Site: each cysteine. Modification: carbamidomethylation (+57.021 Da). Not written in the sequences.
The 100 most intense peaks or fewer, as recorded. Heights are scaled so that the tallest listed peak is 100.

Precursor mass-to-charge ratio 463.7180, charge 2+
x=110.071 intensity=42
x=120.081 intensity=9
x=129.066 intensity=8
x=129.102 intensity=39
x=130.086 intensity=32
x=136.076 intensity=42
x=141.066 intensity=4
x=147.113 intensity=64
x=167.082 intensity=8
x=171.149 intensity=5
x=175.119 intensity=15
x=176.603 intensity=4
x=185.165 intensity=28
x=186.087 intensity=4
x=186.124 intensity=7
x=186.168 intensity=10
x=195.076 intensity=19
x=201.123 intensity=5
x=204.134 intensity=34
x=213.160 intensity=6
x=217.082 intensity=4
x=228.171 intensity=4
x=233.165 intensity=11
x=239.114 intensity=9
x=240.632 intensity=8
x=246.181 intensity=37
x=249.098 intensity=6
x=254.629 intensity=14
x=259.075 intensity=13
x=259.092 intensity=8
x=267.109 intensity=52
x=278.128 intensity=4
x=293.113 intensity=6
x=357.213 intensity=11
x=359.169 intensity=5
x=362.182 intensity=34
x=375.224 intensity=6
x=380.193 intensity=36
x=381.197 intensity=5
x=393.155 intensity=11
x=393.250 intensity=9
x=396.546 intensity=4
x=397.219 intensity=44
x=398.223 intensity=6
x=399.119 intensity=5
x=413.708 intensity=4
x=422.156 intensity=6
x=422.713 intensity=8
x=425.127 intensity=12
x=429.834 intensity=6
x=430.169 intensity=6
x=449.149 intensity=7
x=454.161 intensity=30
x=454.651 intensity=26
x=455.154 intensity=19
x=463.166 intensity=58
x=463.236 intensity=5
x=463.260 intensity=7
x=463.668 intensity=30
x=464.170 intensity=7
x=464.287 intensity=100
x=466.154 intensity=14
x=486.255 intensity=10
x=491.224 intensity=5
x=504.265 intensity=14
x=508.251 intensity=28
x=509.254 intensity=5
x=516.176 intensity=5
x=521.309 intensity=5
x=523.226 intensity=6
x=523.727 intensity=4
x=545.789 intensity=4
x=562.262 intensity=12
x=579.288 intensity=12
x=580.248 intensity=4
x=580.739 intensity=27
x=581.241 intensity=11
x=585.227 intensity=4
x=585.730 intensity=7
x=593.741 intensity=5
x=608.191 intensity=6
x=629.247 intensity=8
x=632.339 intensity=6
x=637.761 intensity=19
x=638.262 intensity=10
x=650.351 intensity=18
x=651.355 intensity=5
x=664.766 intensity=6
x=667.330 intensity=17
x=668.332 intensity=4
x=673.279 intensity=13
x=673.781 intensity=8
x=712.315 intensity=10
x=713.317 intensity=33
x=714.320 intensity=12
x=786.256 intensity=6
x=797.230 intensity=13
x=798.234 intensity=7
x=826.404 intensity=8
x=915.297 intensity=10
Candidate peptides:
1. EM(ox)EQFVK (firm, 99%)
Chemical formula: C40H63N9O14S | Matched intensity: 17% | Bond coverage: 5 of 6 | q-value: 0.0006 | Stretches of unproven order: E1-M2
Identified fragments:
- F immonium, 120.081
- y1-H2O, 129.102
- y1-NH3, 130.086
- y1, 147.113
- y2-H2O, 228.171
- y2, 246.181
- b2-H2O, 259.075
- y3, 393.250
- b4-H2O, 516.176
- y4, 521.309
- y5-H2O, 632.339
- y5, 650.351
- y5 M+1, 651.355

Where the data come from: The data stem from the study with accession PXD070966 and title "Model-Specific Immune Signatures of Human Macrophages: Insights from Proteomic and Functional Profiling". Sampled organism(s): Homo sapiens. The sample: material: PBMC-derived macrophages; treatment: untreated; time: 48 h; medium: RPMI-1640 with 5% human serum and M-CSF. Enzymatic digestion was performed using trypsin. For these measurements the instrument was Orbitrap Exploris 480 and fragmentation was done by HCD.